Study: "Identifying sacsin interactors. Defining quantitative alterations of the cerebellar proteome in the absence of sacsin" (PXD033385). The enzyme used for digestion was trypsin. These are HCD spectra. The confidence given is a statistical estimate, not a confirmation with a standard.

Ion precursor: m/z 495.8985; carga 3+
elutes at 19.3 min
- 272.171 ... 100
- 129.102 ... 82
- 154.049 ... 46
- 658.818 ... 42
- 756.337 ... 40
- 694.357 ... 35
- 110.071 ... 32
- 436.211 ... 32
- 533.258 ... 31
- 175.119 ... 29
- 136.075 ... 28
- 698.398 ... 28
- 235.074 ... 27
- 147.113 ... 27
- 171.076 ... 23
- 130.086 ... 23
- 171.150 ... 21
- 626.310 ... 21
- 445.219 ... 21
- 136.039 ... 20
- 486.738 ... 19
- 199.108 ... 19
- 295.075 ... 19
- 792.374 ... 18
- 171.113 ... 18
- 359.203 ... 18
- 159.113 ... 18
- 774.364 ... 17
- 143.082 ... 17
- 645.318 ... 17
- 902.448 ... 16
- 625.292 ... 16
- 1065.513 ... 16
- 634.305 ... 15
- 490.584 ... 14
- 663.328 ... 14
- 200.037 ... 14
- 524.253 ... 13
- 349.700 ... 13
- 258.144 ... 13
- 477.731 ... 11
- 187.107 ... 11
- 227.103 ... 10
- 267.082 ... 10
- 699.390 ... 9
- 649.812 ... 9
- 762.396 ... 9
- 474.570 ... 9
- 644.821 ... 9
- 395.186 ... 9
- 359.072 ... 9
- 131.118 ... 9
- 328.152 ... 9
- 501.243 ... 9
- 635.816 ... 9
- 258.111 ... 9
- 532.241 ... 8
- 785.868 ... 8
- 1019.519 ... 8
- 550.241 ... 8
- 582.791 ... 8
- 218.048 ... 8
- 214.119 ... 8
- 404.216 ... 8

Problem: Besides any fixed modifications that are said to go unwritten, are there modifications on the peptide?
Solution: Yes, the peptide carries oxidation on M2.

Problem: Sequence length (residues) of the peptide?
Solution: 13 amino acid residues.

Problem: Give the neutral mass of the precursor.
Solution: Take the m/z, subtract 1.00728, multiply what remains by 3, and you get 1484.674 Da.

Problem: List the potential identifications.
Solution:
1) SM(ox)SVYCTPNKPSR | almost certain, 99%

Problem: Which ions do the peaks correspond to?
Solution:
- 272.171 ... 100 [?]
- 129.102 ... 82 [?]
- 154.049 ... 46 [?]
- 658.818 ... 42 [?]
- 756.337 ... 40 [?]
- 694.357 ... 35 [?]
- 110.071 ... 32 [?]
- 436.211 ... 32 [?]
- 533.258 ... 31 [y9 2+]
- 175.119 ... 29 [y1]
- 136.075 ... 28 [imm(Y)]
- 698.398 ... 28 [y6]
- 235.074 ... 27 [b2]
- 147.113 ... 27 [?]
- 171.076 ... 23 [b2-CH4SO]
- 130.086 ... 23 [?]
- 171.150 ... 21 [?]
- 626.310 ... 21 [y11 2+]
- 445.219 ... 21 [?]
- 136.039 ... 20 [?]
- 486.738 ... 19 [?]
- 199.108 ... 19 [?]
- 295.075 ... 19 [?]
- 792.374 ... 18 [?]
- 171.113 ... 18 [?]
- 359.203 ... 18 [y3]
- 159.113 ... 18 [?]
- 774.364 ... 17 [?]
- 143.082 ... 17 [?]
- 645.318 ... 17 [?]
- 902.448 ... 16 [y8]
- 625.292 ... 16 [?]
- 1065.513 ... 16 [y9]
- 634.305 ... 15 [?]
- 490.584 ... 14 [?]
- 663.328 ... 14 [?]
- 200.037 ... 14 [?]
- 524.253 ... 13 [y9-H2O 2+]
- 349.700 ... 13 [y6 2+]
- 258.144 ... 13 [?]
- 477.731 ... 11 [?]
- 187.107 ... 11 [?]
- 227.103 ... 10 [?]
- 267.082 ... 10 [?]
- 699.390 ... 9 [?]
- 649.812 ... 9 [?]
- 762.396 ... 9 [?]
- 474.570 ... 9 [?]
- 644.821 ... 9 [?]
- 395.186 ... 9 [?]
- 359.072 ... 9 [?]
- 131.118 ... 9 [?]
- 328.152 ... 9 [?]
- 501.243 ... 9 [?]
- 635.816 ... 9 [?]
- 258.111 ... 9 [?]
- 532.241 ... 8 [?]
- 785.868 ... 8 [?]
- 1019.519 ... 8 [?]
- 550.241 ... 8 [?]
- 582.791 ... 8 [y10 2+]
- 218.048 ... 8 [?]
- 214.119 ... 8 [?]
- 404.216 ... 8 [?]

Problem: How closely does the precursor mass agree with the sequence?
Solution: Taking 495.8990 as the calculated m/z, the error equals -1.0 ppm.

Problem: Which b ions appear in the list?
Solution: b2.